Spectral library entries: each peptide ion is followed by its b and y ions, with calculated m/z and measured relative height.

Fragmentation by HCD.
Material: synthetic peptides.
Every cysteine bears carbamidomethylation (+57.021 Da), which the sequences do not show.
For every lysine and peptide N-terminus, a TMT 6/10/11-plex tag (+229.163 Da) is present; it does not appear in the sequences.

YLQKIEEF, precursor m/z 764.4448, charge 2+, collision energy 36
166.086, 0.05 = y1
295.129, 0.01 = y2
393.234, 0.78 = b1
496.321, 0.75 = b4++
506.318, 0.51 = b2
552.863, 0.48 = b5++
617.384, 1.00 = b6++
634.376, 0.53 = b3
681.905, 0.75 = b7++
894.513, 0.33 = y5
991.634, 0.05 = b4
1022.572, 0.29 = y6
1135.656, 0.38 = y7
1233.761, 0.02 = b6

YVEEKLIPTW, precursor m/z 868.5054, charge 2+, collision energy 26
306.145, 0.01 = y2
393.234, 0.02 = b1
403.198, 0.15 = y3
516.282, 0.01 = y4
554.326, 0.02 = b5++
610.868, 0.14 = b6++
621.345, 0.02 = b3
667.410, 1.00 = b7++
715.937, 0.03 = b8++
750.387, 0.02 = b4
766.460, 0.13 = b9++
1107.645, 0.01 = b5
1115.666, 0.01 = y7
1220.729, 0.05 = b6
1244.709, 0.01 = y8
1333.813, 0.26 = b7
1343.777, 0.03 = y9

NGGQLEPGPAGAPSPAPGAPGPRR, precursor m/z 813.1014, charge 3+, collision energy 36
175.119, 0.10 = y1
291.677, 0.08 = y5++
327.196, 0.01 = y6++
344.213, 0.08 = b1
401.235, 0.03 = b2
404.233, 0.14 = y8++
439.751, 0.01 = y9++
458.256, 0.05 = b3
488.278, 0.14 = y10++
531.794, 0.03 = y11++
580.320, 0.23 = y12++
582.347, 0.05 = y5
586.315, 0.27 = b4
615.839, 0.05 = y13++
644.349, 0.05 = y14++
699.399, 0.25 = b5
728.394, 0.07 = y16++
756.905, 0.02 = y17++
805.432, 0.68 = y18++
828.441, 1.00 = b6
869.953, 0.02 = y19++
878.495, 0.02 = y9
925.494, 0.02 = b7
926.495, 0.03 = y20++
975.548, 0.08 = y10
982.516, 0.18 = b8
990.524, 0.01 = y21++
1019.035, 0.02 = y22++
1047.546, 0.06 = y23++
1062.580, 0.04 = y11
1132.093, 0.06 = b23++
1150.605, 0.04 = b10
1159.633, 0.19 = y12
1207.627, 0.05 = b11
1230.670, 0.01 = y13
1278.664, 0.11 = b12
1287.692, 0.03 = y14
1358.729, 0.01 = y15
1455.781, 0.01 = y16
1462.749, 0.01 = b14
1512.803, 0.01 = y17
1609.856, 0.02 = y18

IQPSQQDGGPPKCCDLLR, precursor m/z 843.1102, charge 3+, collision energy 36
175.119, 0.40 = y1
288.203, 0.05 = y2
343.254, 0.62 = b1
401.287, 0.63 = y3
471.313, 1.00 = b2
516.314, 0.04 = y4
568.366, 0.02 = b3
645.847, 0.04 = y8++
655.398, 0.13 = b4
676.345, 0.05 = y5
694.373, 0.26 = y9++
722.884, 0.07 = y10++
751.394, 0.89 = y11++
783.456, 0.14 = b5
808.908, 0.05 = y12++
836.375, 0.12 = y6
846.478, 0.03 = b12++
872.937, 0.03 = y13++
911.515, 0.05 = b6
936.967, 0.02 = y14++
980.483, 0.06 = y15++
1026.542, 0.44 = b7
1029.009, 0.30 = y16++
1064.022, 0.15 = b15++
1083.563, 0.07 = b8
1093.038, 0.04 = y17++
1120.564, 0.02 = b16++
1140.585, 0.19 = b9
1177.106, 0.11 = b17++
1193.633, 0.03 = y7
1290.686, 0.13 = y8
1387.739, 0.08 = y9
1444.760, 0.03 = y10
1501.782, 0.12 = y11
1616.809, 0.03 = y12

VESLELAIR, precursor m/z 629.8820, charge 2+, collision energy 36
175.119, 0.94 = y1
288.203, 0.06 = y2
329.239, 0.34 = b1
359.240, 0.09 = y3
458.281, 0.25 = b2
472.324, 0.50 = y4
545.313, 0.19 = b3
601.367, 0.06 = y5
658.397, 0.31 = b4
714.451, 0.06 = y6
787.440, 1.00 = b5
801.483, 0.28 = y7
900.524, 0.44 = b6
930.525, 0.41 = y8
971.561, 0.56 = b7
1084.645, 0.16 = b8